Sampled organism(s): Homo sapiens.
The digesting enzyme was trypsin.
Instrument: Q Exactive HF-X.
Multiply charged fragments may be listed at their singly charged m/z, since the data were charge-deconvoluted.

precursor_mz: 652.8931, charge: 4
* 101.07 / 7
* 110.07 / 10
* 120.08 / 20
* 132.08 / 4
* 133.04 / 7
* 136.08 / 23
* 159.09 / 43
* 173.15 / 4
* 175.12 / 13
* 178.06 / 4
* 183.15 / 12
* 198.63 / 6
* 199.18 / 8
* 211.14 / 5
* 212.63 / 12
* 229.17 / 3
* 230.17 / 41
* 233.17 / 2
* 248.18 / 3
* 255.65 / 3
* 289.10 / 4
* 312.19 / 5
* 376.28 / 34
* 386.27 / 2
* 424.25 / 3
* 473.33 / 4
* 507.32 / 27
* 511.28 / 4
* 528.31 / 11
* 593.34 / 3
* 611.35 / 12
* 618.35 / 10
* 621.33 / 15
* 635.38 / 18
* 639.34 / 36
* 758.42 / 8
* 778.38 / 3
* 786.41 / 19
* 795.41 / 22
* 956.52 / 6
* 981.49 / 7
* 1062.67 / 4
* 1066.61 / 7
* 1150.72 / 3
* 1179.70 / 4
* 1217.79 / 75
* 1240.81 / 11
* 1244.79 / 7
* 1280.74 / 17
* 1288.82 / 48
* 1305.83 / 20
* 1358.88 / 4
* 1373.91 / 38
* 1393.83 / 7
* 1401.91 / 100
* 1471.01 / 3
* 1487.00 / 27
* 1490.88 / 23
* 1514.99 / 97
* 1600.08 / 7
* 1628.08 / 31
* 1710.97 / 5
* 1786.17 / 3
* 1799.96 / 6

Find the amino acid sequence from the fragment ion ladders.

For the precursor at m/z 652.8931 in charge state 4+, the neutral mass is 2607.543 Da.

y series | from C-terminus | start H2O + H+ (19.018):
y1 376.28: +357.26 = K(+229.16)
y2 507.32: +131.04 = M
y3 635.38: +128.06 = Q
y4 795.41: +160.03 = C(+57.02)
y5 981.49: +186.08 = W
MH+ exceeds the last y ion by 1627.06, corresponding to residues left unassigned

b ladder, starting at 1.007 for a proton, read from the N-terminus:
b 1217.79: +1216.78 = residues left unassigned
b 1288.82: +71.03 = A
b 1401.91: +113.09 = L/I
b 1514.99: +113.08 = L/I
b 1628.08: +113.09 = L/I

The steps fix <gap 1216.78>ALLLWC(+57.02)QMK(+229.16), where a mass stands for residues that they leave open. Each L may be isoleucine.

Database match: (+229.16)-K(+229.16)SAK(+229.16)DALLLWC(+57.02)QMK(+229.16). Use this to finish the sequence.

1216.78: (+229.16)-K(+229.16)SAK(+229.16)D, 1216.775 by calculation
Its calculated mass is 2607.542 Da, and the precursor gives 2607.543.

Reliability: 99%
Peak assignments:
m/z 101.07: Q immonium
m/z 133.04: C(cam) immonium
m/z 159.09: W immonium
m/z 230.17: whole tag
m/z 289.10: int. C(+57.02)Q
m/z 376.28: y1
m/z 507.32: y2
m/z 618.35: y3-NH3
m/z 635.38: y3
m/z 778.38: y4-NH3
m/z 795.41: y4
m/z 981.49: y5
m/z 1217.79: b5
m/z 1288.82: b6
m/z 1373.91: a7
m/z 1401.91: b7
m/z 1487.00: a8
m/z 1514.99: b8
m/z 1600.08: a9
m/z 1628.08: b9